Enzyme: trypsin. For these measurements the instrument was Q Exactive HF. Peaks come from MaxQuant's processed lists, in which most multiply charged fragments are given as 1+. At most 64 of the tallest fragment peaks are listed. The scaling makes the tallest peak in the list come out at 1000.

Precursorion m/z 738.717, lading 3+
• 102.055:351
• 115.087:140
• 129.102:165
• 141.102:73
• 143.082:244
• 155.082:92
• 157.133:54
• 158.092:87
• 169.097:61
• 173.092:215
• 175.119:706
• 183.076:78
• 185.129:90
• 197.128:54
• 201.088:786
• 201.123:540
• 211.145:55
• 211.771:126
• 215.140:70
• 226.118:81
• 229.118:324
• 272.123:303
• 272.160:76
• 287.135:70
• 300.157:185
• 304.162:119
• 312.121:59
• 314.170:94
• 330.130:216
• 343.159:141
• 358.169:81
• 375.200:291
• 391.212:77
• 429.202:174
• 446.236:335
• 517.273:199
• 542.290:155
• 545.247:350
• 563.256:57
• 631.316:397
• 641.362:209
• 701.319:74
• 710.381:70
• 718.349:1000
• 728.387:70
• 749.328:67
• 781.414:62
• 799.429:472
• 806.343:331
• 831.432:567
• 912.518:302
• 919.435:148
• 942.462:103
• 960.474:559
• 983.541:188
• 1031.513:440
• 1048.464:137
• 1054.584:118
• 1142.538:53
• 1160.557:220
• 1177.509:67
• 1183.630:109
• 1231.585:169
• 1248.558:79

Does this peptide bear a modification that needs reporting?
No, there is none to report.

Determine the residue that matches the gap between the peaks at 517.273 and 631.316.
With a residue mass of 114.043, asparagine (N) matches the gap of 114.043.

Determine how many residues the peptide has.
Length: 22 residues.

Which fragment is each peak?
175.119 y1 +R
304.162 y2 +E
375.200 y3 +A
446.236 y4 +A
517.273 y5 +A
631.316 y6 +N
718.349 y7 +S
831.432 y8 +L
960.474 y9 +E
1031.513 y10 +A
1160.557 y11 +E
1231.585 y12 +A
542.290 b5
641.362 b6 +V
728.387 b7 +S
799.429 b8 +A
912.518 b9 +I
983.541 b10 +A
1054.584 b11 +A
1183.630 b12 +E
158.092 y1-NH3
287.135 y2-NH3
358.169 y3-NH3
701.319 y7-NH3
942.462 y9-H2O
1142.538 y11-H2O
226.118 b2-NH3
710.381 b7-H2O
781.414 b8-H2O
391.212 b8-H2O^2
115.087 AA-CO internal
143.082 AA internal
157.133 AI-CO internal
173.092 AE-CO internal
183.076 AE-H2O internal
185.129 AI internal
201.088 AE internal
201.123 LS internal
272.123 AAE internal
272.160 SAI internal
300.157 GEL internal
312.121 EAE-H2O internal
314.170 AEL internal
330.130 EAE internal
343.159 AAEA internal
102.055 Imm-E

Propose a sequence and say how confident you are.
NKGELVSAIAAEAELSNAAAER
P(correct): 98%

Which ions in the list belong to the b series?
b5, b6, b7, b8, b9, b10, b11 and b12.

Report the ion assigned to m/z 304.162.
m/z 304.162 corresponds to y2, i.e. the last 2 residues (ER), charge 1+.